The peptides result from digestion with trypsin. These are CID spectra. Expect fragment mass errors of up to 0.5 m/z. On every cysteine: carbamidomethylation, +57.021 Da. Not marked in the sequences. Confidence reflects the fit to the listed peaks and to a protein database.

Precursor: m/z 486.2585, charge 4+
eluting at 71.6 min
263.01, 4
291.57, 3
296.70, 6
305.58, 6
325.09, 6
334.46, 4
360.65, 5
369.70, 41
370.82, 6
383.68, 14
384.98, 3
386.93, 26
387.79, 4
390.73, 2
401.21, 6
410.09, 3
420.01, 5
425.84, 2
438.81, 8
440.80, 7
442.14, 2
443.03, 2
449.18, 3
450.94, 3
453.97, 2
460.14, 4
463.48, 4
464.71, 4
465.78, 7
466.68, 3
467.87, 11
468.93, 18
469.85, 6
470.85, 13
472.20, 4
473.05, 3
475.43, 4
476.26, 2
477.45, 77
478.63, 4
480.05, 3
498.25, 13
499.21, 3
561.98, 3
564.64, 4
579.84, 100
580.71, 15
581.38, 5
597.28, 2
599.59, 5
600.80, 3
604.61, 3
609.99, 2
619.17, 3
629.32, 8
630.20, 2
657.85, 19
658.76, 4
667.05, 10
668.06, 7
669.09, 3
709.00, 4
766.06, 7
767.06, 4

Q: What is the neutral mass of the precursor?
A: 1941.005 Da, the result of (m/z minus 1.00728) times 4.

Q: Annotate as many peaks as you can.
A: 498.25 y4, 597.28 y5, 579.84 y10++, 386.93 y10+++, 657.85 y12++, 499.21 y4 isotope

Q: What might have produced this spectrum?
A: {"EM[+15.9949]HLTGVYDLVAVLTHK": "confident, 99%"}

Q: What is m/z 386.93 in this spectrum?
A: That's y10+++ at m/z 386.93, in other words the last 10 residues (YDLVAVLTHK), charge 3+.

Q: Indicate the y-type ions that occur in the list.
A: y4, y5, y10 and y12.

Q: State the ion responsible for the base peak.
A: The annotation at m/z 579.84 is y10++, which stands for the last 10 residues (YDLVAVLTHK), charge 2+.

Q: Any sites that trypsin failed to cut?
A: Count: 0.